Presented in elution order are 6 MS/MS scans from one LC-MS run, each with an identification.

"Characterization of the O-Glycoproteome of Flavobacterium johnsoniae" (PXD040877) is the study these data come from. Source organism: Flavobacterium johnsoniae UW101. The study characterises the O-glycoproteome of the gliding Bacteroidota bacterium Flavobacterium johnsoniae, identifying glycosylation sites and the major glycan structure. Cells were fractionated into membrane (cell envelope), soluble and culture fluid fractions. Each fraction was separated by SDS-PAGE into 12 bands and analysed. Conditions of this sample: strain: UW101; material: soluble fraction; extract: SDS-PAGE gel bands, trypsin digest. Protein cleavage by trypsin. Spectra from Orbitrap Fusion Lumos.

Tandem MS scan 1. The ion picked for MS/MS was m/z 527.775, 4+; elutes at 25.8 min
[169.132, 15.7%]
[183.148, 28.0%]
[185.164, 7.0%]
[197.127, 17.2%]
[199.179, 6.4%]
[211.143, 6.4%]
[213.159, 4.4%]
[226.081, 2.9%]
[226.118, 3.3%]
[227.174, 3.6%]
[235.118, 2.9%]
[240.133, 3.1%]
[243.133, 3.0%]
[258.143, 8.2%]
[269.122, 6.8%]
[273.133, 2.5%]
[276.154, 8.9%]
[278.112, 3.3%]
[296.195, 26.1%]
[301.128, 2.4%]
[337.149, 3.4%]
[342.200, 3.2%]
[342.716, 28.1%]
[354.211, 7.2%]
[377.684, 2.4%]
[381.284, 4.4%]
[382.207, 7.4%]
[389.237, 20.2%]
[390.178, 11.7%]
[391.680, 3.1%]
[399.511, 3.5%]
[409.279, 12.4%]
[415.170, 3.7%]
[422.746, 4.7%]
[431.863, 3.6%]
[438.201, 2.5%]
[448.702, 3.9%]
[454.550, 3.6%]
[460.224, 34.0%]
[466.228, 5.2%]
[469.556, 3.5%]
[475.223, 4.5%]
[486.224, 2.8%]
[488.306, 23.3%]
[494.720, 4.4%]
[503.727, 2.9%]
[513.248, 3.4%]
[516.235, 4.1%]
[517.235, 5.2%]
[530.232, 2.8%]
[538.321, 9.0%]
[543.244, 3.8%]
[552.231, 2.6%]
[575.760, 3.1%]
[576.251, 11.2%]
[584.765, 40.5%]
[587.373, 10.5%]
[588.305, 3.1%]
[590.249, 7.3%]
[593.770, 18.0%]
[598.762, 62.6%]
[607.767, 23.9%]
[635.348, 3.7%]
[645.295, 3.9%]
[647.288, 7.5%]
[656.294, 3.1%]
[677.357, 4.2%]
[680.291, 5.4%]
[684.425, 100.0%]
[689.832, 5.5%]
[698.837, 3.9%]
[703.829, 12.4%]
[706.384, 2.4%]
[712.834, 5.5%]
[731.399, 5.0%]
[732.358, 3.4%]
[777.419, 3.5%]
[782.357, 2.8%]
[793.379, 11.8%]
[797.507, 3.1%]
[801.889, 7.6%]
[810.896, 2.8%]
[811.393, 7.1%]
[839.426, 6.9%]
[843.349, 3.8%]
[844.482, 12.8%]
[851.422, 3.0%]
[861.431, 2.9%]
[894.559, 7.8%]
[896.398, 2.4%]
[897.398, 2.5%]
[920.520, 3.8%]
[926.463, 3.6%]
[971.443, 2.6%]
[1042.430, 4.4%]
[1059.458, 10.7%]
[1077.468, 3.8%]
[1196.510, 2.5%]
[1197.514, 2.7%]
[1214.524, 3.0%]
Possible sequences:
1. ENKYGAHNYHPLPVVLEK (prob. 0.90)
Fragment ions: {"y(6)": 684.43, "b(10)-H2O(2+)": 598.76, "y(6)(2+)": 342.72, "PL-CO internal": 183.15, "PVV internal": 296.20, "b(10)(2+)": 607.77, "y(4)": 488.31, "y(3)": 389.24, "PV internal": 197.13, "PV-CO internal": 169.13, "LPVV internal": 409.28, "b(12)-H2O(2+)": 703.83, "b(9)-H2O": 1059.46, "y(5)": 587.37, "PVVLE internal": 538.32, "y(2)": 276.15, "y(2)-H2O": 258.14, "y(8)": 894.56, "b(14)-H2O(2+)": 801.89, "b(11)-H2O(2+)": 647.29, "VL-CO internal": 185.16, "PL internal": 211.14, "b(12)(2+)": 712.83, "b(4)-H2O": 517.24, "VL internal": 213.16, "b(8)-H2O(2+)": 448.70, "b(6)-H2O": 645.30, "b(9)": 1077.47, "HNY internal": 415.17, "NY internal": 278.11, "VLE internal": 342.20, "b(11)(2+)": 656.29, "y(7)": 797.51, "b(7)-H2O(2+)": 391.68, "b(10)": 1214.52, "LE internal": 243.13, "b(15)-H2O(2+)": 851.42, "b(2)-H2O": 226.08, "HP internal": 235.12, "b(9)-H2O(2+)": 530.23, "b(7)-H2O": 782.36, "b(14)(2+)": 810.90, "b(10)-H2O 13C": 1197.51, "HNYH internal": 552.23, "b(8)-H2O 13C": 897.40, "b(10)-H2O": 1196.51, "YH-CO internal": 273.13, "b(8)-H2O": 896.40, "YH internal": 301.13}

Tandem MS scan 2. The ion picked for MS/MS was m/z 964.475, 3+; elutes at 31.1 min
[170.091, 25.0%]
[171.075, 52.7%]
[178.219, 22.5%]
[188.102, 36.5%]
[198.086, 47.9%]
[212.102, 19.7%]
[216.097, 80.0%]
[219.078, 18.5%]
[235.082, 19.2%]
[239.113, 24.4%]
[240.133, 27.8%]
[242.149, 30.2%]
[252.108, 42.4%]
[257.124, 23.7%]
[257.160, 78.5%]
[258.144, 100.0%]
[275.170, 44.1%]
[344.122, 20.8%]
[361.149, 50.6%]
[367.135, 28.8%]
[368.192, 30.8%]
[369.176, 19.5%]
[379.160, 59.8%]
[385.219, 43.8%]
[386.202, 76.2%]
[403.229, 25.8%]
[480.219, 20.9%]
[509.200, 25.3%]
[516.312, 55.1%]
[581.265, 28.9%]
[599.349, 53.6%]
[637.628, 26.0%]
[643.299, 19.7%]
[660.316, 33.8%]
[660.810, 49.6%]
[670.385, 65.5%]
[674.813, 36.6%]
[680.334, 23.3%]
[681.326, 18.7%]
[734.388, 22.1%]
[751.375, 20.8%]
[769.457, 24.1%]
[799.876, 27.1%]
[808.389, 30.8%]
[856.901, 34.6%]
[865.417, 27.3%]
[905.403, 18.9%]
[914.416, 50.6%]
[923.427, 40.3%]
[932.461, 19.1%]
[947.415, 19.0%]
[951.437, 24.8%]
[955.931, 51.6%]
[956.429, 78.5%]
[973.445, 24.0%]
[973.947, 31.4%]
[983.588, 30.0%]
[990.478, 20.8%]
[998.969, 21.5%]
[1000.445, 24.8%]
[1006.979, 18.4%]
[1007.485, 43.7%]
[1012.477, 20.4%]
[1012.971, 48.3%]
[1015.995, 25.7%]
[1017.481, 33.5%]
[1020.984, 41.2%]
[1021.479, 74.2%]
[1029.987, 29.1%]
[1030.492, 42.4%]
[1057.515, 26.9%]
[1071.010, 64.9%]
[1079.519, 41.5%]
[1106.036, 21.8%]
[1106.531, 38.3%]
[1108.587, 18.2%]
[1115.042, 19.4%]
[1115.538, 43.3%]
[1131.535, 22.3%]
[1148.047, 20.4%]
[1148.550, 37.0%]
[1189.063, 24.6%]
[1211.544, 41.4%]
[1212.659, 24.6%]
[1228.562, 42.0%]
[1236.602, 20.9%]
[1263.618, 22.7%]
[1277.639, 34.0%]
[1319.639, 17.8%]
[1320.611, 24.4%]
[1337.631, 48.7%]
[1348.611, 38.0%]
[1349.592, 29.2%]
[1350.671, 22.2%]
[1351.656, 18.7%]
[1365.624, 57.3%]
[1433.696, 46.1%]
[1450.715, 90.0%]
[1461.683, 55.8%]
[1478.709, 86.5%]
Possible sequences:
1. QSYFSTFRPNHLHNDTLVAM[+15.9949]LQQK (prob. 0.99)
Fragment ions: {"y(2)-NH3": 258.14, "a(12)": 1450.72, "b(12)": 1478.71, "b(2)": 216.10, "y(2)-H2O": 257.16, "y(3)-NH3": 386.20, "b(17)-NH3(2+)": 1021.48, "y(6)-CH4SO": 670.39, "b(18)-NH3(2+)": 1071.01, "b(3)": 379.16, "b(11)": 1365.62, "b(12)-NH3": 1461.68, "y(4)": 516.31, "y(5)-CH4SO": 599.35, "b(3)-H2O": 361.15, "b(15)-NH3(2+)": 914.42, "a(11)": 1337.63, "b(2)-H2O": 198.09, "y(2)": 275.17, "y(3)-H2O": 385.22, "b(19)(2+) 13C": 1115.54, "NH internal": 252.11, "b(17)(2+) 13C": 1030.49, "b(10)": 1228.56, "b(18)(2+)": 1079.52, "b(10)-NH3": 1211.54, "b(17)-H2O(2+)": 1020.98, "b(19)-NH3(2+)": 1106.53, "b(11)-NH3": 1348.61, "a(2)": 188.10, "b(14)-NH3(2+)": 856.90, "b(8)": 1017.48, "b(16)(2+) 13C": 973.95, "b(13)(2+)": 808.39, "LQ internal": 242.15, "y(9)-CH4SO": 983.59, "b(17)(2+)": 1029.99, "HND internal": 367.14, "b(14)(2+)": 865.42, "b(13)-NH3(2+)": 799.88, "y(3)": 403.23, "b(4)-NH3": 509.20, "b(8)-NH3": 1000.45, "y(11)-CH4SO": 1212.66, "y(7)-CH4SO": 769.46, "b(16)(2+)": 973.45, "QQ internal": 257.12, "y(6)": 734.39, "b(19)-H2O(2+)": 1106.04, "LHND internal": 480.22, "PN internal": 212.10, "b(19)(2+)": 1115.04, "AM[+15.9949] internal": 219.08}

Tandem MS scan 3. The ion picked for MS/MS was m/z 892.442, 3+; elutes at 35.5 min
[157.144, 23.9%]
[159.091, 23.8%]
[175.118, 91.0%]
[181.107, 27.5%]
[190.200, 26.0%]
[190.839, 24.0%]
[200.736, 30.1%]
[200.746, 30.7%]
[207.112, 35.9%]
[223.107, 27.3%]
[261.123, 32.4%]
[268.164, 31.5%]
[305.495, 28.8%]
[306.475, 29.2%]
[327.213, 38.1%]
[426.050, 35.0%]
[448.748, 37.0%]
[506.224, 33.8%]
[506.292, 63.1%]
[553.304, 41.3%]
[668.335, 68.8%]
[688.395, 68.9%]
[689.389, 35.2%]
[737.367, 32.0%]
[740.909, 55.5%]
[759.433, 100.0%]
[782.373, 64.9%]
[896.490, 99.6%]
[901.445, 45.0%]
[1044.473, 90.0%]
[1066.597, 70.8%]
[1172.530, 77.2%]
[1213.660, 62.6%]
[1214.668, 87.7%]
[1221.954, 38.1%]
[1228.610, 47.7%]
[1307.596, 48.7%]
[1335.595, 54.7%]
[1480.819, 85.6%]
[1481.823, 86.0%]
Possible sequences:
1. KSFYGTNSYM[+15.9949]PGLFGLHAAETVIR (prob. 0.90)
Fragment ions: {"y(7)": 759.43, "y(8)": 896.49, "y(1)": 175.12, "y(11) 13C": 1214.67, "y(14) 13C": 1481.82, "y(14)": 1480.82, "y(10)": 1066.60, "y(6)": 688.40, "y(11)": 1213.66, "y(14)(2+)": 740.91, "y(8)(2+)": 448.75, "PGL internal": 268.16}

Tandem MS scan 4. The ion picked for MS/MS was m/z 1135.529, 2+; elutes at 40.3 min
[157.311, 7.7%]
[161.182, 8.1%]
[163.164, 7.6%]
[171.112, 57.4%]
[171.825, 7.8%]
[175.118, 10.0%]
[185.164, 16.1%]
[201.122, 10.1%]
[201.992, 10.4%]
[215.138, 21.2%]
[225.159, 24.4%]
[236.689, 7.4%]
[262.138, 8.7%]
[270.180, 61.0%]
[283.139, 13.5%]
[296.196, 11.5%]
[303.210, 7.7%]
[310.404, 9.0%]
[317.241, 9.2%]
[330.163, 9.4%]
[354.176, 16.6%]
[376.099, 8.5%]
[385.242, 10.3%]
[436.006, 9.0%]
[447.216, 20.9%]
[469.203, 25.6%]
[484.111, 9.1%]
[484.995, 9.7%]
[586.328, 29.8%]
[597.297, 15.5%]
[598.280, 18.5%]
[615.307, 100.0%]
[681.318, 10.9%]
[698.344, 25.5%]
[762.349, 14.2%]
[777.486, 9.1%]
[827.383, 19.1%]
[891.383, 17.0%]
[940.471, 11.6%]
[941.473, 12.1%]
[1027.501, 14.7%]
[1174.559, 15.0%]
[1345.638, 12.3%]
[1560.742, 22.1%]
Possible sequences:
1. VAVLTDFDGNFSIEM[+15.9949]PANADK (prob. 0.90)
Fragment ions: {"y(6)": 615.31, "b(3)": 270.18, "b(2)": 171.11, "PANAD internal": 469.20, "y(7)-CH4SO": 698.34, "LT internal": 215.14, "y(4)": 447.22, "y(8)-CH4SO": 827.38, "y(6)-NH3": 598.28, "y(8)": 891.38, "PANA internal": 354.18, "y(6)-H2O": 597.30, "y(10)-CH4SO": 1027.50, "y(7)": 762.35, "PAN internal": 283.14, "y(13)-CH4SO": 1345.64, "y(9)-CH4SO 13C": 941.47, "y(9)-CH4SO": 940.47, "AVLT internal": 385.24, "SI internal": 201.12, "LTD internal": 330.16, "y(2)": 262.14}

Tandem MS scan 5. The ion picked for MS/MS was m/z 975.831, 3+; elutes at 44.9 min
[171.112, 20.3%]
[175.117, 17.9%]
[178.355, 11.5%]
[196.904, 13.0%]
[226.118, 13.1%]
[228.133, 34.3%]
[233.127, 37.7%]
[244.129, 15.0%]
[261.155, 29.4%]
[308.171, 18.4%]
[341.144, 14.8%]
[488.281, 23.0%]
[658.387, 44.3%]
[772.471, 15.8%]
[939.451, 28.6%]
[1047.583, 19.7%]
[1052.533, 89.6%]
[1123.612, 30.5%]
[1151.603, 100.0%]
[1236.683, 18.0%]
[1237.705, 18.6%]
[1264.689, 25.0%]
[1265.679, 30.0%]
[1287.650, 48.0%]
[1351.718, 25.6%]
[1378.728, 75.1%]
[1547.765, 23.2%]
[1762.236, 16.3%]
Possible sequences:
1. YDIYRDLLVLNPYGESENIGINLNK (prob. 0.90)
Fragment ions: {"b(9)": 1151.60, "b(8)": 1052.53, "b(11)": 1378.73, "y(12)": 1287.65, "y(6)": 658.39, "LN internal": 228.13, "a(9)": 1123.61, "y(2)": 261.16, "b(7)": 939.45, "b(10)": 1264.69, "y(14)": 1547.77, "y(4)": 488.28, "IG internal": 171.11, "y(2)-NH3": 244.13}

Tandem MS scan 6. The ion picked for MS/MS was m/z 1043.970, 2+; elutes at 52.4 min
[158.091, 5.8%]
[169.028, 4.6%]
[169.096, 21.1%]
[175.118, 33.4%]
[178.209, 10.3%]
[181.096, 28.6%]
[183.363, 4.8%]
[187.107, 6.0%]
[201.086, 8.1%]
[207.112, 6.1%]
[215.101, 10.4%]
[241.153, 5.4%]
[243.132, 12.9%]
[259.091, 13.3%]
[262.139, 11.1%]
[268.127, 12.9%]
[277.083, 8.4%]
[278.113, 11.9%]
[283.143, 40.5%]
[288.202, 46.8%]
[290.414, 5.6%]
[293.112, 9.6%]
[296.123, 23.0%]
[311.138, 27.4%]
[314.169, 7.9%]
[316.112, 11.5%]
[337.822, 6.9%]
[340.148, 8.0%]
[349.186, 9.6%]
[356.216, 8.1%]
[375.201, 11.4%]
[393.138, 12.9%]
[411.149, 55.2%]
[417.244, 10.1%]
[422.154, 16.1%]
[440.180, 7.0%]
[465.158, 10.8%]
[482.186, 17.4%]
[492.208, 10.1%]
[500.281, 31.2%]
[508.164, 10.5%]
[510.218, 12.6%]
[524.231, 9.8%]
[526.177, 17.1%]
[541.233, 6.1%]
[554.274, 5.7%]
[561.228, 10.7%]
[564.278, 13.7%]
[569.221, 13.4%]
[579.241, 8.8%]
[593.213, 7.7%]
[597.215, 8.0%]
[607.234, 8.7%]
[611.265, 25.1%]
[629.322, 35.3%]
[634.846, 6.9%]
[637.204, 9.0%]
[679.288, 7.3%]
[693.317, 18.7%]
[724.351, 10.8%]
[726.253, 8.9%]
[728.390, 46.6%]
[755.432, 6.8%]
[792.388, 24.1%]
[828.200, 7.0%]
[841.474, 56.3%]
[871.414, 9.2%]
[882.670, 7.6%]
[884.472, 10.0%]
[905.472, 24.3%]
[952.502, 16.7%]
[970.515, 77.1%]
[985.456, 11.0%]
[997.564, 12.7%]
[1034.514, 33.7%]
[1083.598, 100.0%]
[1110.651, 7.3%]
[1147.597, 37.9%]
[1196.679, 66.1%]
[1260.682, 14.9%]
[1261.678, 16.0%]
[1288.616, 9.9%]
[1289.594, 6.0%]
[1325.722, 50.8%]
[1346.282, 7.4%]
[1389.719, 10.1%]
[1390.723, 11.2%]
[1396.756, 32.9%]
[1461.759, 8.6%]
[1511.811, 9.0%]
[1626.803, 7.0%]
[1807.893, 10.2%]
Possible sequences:
1. FYEEVMGFVNFLSFDDK (prob. 0.90)
Fragment ions: {"a(2)": 283.14, "b(2)": 311.14, "y(5)": 611.27, "b(4)": 569.22, "y(2)": 262.14, "y(8)": 985.46, "y(6)": 724.35, "y(11)": 1288.62, "y(4)": 524.23, "y(7)": 871.41, "b(3)": 440.18}